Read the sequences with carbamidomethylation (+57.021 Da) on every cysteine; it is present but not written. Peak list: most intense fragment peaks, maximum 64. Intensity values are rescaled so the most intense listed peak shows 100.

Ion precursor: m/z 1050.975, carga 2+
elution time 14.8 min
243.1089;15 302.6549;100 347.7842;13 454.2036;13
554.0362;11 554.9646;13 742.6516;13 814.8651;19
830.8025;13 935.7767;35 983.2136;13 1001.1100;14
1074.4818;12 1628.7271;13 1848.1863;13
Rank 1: QNNPSAM(+15.99)EAESDPVPEITR (60%); else none of these (40%)
Observed mass: 2099.935 Da
Annotated peaks:
b2+: 243.11
b4+: 454.20

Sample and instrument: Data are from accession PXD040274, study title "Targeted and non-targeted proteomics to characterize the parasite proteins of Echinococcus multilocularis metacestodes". This sample is of Echinococcus multilocularis origin. Digestion: trypsin. MS/MS fragmentation: HCD.